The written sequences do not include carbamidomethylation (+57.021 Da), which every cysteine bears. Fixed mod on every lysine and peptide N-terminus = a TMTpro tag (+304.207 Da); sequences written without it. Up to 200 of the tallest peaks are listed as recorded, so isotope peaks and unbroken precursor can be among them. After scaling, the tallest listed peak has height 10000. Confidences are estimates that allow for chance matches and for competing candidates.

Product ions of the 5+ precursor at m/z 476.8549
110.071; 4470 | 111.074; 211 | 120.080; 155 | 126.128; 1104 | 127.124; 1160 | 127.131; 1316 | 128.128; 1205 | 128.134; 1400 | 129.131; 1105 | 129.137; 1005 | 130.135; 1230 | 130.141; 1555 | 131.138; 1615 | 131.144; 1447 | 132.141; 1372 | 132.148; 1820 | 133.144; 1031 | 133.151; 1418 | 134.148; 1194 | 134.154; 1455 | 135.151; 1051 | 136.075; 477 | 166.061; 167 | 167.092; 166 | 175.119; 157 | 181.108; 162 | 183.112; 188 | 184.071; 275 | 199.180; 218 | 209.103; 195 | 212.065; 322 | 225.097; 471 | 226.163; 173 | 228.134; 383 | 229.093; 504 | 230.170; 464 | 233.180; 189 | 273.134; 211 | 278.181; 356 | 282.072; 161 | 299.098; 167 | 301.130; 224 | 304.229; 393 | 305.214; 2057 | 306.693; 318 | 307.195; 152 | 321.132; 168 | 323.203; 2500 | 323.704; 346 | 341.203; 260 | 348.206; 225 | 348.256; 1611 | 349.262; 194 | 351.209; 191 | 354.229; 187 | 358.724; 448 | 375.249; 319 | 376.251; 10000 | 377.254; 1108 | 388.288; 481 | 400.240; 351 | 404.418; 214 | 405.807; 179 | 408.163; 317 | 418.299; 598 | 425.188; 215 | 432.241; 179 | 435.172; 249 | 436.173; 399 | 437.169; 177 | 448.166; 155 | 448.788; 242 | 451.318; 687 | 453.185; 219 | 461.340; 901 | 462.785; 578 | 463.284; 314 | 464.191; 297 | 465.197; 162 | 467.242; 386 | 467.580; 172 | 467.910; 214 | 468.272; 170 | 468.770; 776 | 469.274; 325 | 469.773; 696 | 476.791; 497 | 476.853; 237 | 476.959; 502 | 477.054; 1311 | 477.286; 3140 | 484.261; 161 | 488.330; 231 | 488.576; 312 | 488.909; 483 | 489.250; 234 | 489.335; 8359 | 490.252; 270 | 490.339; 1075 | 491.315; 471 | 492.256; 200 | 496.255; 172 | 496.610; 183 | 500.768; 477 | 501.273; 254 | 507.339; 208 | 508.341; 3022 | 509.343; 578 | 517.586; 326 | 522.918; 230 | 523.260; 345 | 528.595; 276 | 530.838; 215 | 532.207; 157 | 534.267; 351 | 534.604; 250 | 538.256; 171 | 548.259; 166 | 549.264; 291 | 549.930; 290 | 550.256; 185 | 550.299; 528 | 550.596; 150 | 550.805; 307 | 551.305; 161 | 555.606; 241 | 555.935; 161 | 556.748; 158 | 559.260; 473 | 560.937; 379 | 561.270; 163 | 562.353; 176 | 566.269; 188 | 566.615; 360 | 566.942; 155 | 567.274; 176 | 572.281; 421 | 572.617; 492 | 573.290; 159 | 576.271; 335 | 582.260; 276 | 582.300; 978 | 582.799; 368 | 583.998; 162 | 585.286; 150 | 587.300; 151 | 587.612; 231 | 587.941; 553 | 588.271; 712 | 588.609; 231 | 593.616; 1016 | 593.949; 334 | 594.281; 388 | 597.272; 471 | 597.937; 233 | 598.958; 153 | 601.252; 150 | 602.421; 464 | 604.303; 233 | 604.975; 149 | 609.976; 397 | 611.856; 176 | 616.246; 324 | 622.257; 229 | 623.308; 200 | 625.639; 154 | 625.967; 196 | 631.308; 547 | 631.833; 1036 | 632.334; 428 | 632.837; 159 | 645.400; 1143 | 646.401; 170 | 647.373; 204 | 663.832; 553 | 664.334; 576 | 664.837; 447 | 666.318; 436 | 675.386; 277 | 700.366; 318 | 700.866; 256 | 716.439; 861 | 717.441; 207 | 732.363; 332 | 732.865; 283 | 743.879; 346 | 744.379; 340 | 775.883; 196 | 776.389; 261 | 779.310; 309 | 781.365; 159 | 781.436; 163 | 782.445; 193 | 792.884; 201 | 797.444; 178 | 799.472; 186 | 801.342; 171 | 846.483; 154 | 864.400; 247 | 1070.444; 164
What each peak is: 451.318 [y1], 226.163 [y1(2+)], 508.341 [y2], 645.400 [y3], 323.203 [y3(2+)], 716.439 [y4], 358.724 [y4(2+)], 432.241 [y5(2+)], 500.768 [y6(2+)], 582.300 [y7(2+)], 663.832 [y8(2+)], 732.363 [y9(2+)], 488.576 [y9(3+)], 775.883 [y10(2+)], 517.586 [y10(3+)], 593.616 [y12(3+)], 631.308 [y13(3+)], 376.251 [b1], 489.335 [b2], 602.421 [b3], 555.606 [b11(3+)], 491.315 [y2-NH3], 799.472 [y5-CH4SO], 400.240 [y5-CH4SO(2+)], 468.770 [y6-CH4SO(2+)], 492.256 [y6-NH3(2+)], 550.299 [y7-CH4SO(2+)], 631.833 [y8-CH4SO(2+)], 700.366 [y9-CH4SO(2+)], 743.879 [y10-CH4SO(2+)], 348.256 [a1], 461.340 [a2], 476.853 [parent(5+)], 181.108 [internal AH-CO], 209.103 [internal AH], 225.097 [internal SH], 228.134 [internal LN], 229.093 [internal NN], 273.134 [internal HY-CO], 301.130 [internal HY], 448.166 [internal YHM(+15.99)], 453.185 [internal NNSH], 464.191 [internal HYY], 601.252 [internal HYYH], 110.071 [imm. H], 136.075 [imm. Y], 305.214 [intact tag], 126.128 [tag reporter], 127.124 [tag reporter], 127.131 [tag reporter], 128.128 [tag reporter], 128.134 [tag reporter], 129.131 [tag reporter], 129.137 [tag reporter], 130.135 [tag reporter], 130.141 [tag reporter], 131.138 [tag reporter], 131.144 [tag reporter], 132.141 [tag reporter], 132.148 [tag reporter], 133.144 [tag reporter], 133.151 [tag reporter], 134.148 [tag reporter], 134.154 [tag reporter], 135.151 [tag reporter], 111.074 [imm. H M+1], 323.704 [y3(2+) M+1], 349.262 [a1 M+1], 377.254 [b1 M+1], 465.197 [internal HYY M+1], 469.274 [y6-CH4SO(2+) M+1], 488.909 [y9(3+) M+1], 490.339 [b2 M+1], 501.273 [y6(2+) M+1], 509.343 [y2 M+1], 550.805 [y7-CH4SO(2+) M+1], 551.305 [y7-CH4SO(2+) M+2], 555.935 [b11(3+) M+1], 582.799 [y7(2+) M+1], 593.949 [y12(3+) M+1], 594.281 [y12(3+) M+2], 632.334 [y8-CH4SO(2+) M+1], 632.837 [y8-CH4SO(2+) M+2], 646.401 [y3 M+1], 664.334 [y8(2+) M+1], 664.837 [y8(2+) M+2], 700.866 [y9-CH4SO(2+) M+1], 717.441 [y4 M+1], 732.865 [y9(2+) M+1], 744.379 [y10-CH4SO(2+) M+1], 776.389 [y10(2+) M+1]
Hits:
* ALLNNSHYYHM(+15.99)AHGK | very high, 99%
PTMs: oxidation on M11 | Molecular formula: C94[13C]14H164N26[15N]4O28S | Theoretical neutral mass: 2379.2403 Da | Error: -0.9 ppm | Intensity explained: 72% | Bond coverage: 13 of 14 | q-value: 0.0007 | Source protein: Dihydrolipoyl dehydrogenase, mitochondrial (DLD, P09622) | Location: 90-104 | Protein's organism: Homo sapiens | Order not fixed by the main ion series: none

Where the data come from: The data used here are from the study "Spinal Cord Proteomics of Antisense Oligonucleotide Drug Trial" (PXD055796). The sample analysed here came from Homo sapiens. The sample: run type: fraction series; material: spinal cord tissue; extract: high-pH reversed-phase peptide fraction; fraction: 23. Protease: trypsin. Spectra from Orbitrap Astral, fragmentation method HCD.